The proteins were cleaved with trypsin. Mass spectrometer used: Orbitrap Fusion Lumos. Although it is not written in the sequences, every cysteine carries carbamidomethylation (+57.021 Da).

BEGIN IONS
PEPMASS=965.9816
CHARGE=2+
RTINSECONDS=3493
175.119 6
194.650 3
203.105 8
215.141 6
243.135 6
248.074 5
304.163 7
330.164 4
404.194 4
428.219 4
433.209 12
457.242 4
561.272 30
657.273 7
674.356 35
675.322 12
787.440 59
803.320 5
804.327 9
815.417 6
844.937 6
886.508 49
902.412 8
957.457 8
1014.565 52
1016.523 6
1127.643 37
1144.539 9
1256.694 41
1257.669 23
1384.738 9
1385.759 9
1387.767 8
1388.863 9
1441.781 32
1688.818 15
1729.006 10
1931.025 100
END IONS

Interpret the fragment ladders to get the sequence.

Precursor record: m/z 965.9816 | charge 2+ | neutral mass 1929.949 Da.

y fragments, read from the C-terminus, starting with one water and one proton (19.018):
y1 175.119: +156.101 = R
y2 304.163: +129.044 = E
y3 433.209: +129.046 = E
y4 561.272: +128.063 = Q
y5 674.356: +113.084 = L/I
y6 787.440: +113.084 = L/I
y7 886.508: +99.068 = V
y8 1014.565: +128.057 = Q
y9 1127.643: +113.078 = L/I
y10 1256.694: +129.051 = E
y11 1384.738: +128.044 = Q
y(n) 1688.818: +304.080 = a gap of unknown composition
Remaining mass between the last y ion and MH+: 242.14 = a mass that would fit E + L/I, or K + N

b series, read from the N-terminus, beginning at a proton (1.007):
b2 243.135: +242.128 = a mass that would fit E + L/I, or K + N
b3 330.164: +87.029 = S
b(n) 804.327: +474.163 = a gap of unknown composition
b(n) 1144.539: +340.212 = a gap of unknown composition

b 330.164 plus y 1384.738 differs from the neutral mass plus two protons by 217.06 = a mass that would fit C(+57.02) + G

These steps get as far as <242.128>S<217.06>QELQVLLQEER, leaving the gaps open. Each L may be isoleucine.

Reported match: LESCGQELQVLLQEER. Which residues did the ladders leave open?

LE weighs 242.127, for the gap of 242.128.
C[Carbamidomethyl]G weighs 217.052, for the gap of 217.06.
Calculated mass 1929.947 Da; observed 1929.949 Da.

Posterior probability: 0.99
Labelled peaks: 175.119 (y1+); 215.141 (a2+); 243.135 (b2+); 248.074 (SC internal); 304.163 (y2+); 330.164 (b3+); 428.219 (GQEL internal); 433.209 (y3+); 561.272 (y4+); 657.273 (b6-H2O+); 674.356 (y5+); 787.440 (y6+); 804.327 (b7+); 844.937 (y14++); 886.508 (y7+); 957.457 (p-NH3++); 1014.565 (y8+); 1127.643 (y9+); 1144.539 (b10+); 1256.694 (y10+); 1384.738 (y11+); 1441.781 (y12+); 1688.818 (y14+)